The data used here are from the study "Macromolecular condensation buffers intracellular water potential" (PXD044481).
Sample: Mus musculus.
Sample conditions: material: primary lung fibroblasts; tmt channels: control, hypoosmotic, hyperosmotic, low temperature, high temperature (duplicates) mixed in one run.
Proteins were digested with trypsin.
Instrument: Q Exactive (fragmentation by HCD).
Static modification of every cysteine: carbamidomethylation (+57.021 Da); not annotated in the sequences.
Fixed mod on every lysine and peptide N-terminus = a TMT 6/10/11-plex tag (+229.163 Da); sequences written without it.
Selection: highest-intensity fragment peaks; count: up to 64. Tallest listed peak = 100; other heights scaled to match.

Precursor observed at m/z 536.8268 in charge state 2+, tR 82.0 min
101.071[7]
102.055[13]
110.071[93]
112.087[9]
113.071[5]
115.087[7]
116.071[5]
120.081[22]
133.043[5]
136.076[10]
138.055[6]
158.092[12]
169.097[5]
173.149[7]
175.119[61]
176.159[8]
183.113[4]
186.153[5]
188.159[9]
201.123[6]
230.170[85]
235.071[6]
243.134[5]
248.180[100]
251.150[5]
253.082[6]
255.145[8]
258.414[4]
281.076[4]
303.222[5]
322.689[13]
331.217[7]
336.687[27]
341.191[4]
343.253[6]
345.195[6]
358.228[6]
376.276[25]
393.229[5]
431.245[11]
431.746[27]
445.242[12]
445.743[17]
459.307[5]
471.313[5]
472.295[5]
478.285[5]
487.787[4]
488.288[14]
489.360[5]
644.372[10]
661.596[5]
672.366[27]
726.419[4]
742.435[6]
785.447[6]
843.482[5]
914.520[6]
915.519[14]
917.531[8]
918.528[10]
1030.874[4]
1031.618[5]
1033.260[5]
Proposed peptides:
* TFGHLLR 0.85
* something else 0.15
Formula: C47[13C]4H82N13[15N]O11 | Error: -0.1 ppm | Backbone bonds with an ion: 5 of 6 | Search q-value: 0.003 | Protein match: 26S proteasome non-ATPase regulatory subunit 2 (Psmd2, Q8VDM4) | Residues: 674-680 | Organism: Mus musculus | Order not shown by the fragments: G3-H4
Peaks accounted for: {"110.071": "imm H", "112.087": "imm R-NH3", "120.081": "imm F", "158.092": "y1-NH3", "175.119": "y1", "230.170": "whole tag", "303.222": "a1", "331.217": "b1", "336.687": "b4(2+)", "393.229": "b5(2+)", "478.285": "b2", "644.372": "a4", "672.366": "b4", "742.435": "y6", "785.447": "b5"}